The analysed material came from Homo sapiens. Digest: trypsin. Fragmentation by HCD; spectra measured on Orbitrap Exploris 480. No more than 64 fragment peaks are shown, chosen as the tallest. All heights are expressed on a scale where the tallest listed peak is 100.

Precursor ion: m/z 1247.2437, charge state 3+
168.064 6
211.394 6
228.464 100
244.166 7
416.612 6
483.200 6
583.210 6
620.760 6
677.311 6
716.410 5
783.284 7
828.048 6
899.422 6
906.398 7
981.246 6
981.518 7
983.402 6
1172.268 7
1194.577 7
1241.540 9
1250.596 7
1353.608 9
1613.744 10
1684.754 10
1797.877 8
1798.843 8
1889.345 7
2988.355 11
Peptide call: HSDNEAESIADALSSTSNILASEFFEEEKQESPK
Confidence: 0.90
Mods: none; Chemical formula: C158H243N41O64; Monoisotopic mass: 3738.7021 Da; Mass error: +1.9 ppm; Taxon: Homo sapiens
Assigned peaks: 244.166 [y2], 483.200 [b9-H2O 2+], 583.210 [b5], 620.760 [b12 2+], 677.311 [b13 2+], 783.284 [b7], 899.422 [y15 2+], 906.398 [b18-H2O 2+], 983.402 [b9], 1250.596 [y10], 1353.608 [b13], 1613.744 [y13], 1684.754 [y14], 1797.877 [y15]